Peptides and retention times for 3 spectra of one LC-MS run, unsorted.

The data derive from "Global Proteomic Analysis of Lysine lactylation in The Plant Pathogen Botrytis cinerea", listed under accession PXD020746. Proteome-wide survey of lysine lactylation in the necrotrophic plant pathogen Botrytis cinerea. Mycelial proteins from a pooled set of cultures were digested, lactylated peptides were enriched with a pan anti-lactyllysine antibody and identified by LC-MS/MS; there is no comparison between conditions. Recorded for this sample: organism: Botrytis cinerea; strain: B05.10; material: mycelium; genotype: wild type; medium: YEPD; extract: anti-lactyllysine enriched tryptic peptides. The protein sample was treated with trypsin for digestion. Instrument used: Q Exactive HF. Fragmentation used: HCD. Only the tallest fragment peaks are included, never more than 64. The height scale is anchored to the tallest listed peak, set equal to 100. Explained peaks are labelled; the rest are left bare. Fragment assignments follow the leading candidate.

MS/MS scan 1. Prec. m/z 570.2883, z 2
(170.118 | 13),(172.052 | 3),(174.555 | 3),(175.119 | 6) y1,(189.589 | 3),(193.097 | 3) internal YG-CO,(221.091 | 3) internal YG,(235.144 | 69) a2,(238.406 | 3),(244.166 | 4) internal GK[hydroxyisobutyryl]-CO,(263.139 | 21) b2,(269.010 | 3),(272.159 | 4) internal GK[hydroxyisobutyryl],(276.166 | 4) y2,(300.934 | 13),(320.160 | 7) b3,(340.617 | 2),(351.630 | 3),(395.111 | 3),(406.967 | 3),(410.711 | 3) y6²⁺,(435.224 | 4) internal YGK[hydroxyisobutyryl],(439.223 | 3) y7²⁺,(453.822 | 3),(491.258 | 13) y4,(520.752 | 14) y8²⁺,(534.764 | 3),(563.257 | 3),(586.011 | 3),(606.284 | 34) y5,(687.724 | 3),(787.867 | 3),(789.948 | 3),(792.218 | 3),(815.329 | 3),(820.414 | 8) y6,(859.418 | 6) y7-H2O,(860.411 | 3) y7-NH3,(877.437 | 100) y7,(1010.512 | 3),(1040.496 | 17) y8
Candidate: VYGK[hydroxyisobutyryl]DSQTR (prob. 90%)
RT (min): 18.1

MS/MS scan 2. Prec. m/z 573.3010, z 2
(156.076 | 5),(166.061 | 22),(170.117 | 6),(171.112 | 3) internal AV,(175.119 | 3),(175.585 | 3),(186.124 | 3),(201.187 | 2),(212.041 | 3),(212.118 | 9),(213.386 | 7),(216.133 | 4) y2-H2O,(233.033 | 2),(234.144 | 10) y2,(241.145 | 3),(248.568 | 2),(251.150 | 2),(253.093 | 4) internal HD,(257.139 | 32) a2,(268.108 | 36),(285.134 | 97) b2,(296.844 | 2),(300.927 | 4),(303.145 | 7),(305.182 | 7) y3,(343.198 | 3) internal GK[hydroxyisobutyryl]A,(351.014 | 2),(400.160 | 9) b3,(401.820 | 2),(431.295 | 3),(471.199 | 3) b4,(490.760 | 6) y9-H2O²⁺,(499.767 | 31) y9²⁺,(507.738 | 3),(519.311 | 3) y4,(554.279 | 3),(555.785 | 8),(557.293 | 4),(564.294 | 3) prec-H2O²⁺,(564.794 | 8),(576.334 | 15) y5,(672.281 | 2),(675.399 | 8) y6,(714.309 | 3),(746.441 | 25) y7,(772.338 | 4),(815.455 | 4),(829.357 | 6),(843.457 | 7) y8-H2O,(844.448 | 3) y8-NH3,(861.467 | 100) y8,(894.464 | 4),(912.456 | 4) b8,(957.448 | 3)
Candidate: FHDAVGK[hydroxyisobutyryl]ASK (prob. 90%)
RT (min): 18.2

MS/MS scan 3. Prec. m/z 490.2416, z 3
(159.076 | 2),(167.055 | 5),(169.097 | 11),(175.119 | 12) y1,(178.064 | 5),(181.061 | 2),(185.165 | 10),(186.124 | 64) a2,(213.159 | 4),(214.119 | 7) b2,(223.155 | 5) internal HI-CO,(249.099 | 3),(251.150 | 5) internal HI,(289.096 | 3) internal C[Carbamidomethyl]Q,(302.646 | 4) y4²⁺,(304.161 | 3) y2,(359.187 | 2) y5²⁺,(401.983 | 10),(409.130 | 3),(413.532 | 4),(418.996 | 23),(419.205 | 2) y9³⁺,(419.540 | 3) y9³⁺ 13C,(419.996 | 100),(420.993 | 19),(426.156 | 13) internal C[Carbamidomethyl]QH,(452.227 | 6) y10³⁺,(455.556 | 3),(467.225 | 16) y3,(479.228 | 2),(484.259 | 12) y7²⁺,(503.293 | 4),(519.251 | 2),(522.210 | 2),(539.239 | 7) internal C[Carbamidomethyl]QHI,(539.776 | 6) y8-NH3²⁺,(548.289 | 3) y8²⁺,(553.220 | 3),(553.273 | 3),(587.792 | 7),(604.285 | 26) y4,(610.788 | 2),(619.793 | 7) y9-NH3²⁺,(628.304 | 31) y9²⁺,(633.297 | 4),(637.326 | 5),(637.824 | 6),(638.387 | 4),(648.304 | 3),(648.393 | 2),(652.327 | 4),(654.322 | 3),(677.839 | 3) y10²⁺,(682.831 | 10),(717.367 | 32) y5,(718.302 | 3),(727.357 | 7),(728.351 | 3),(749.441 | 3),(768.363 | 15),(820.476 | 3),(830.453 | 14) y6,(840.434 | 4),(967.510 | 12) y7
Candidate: NVC[Carbamidomethyl]QHIIHYER (prob. 99%)
RT (min): 18.0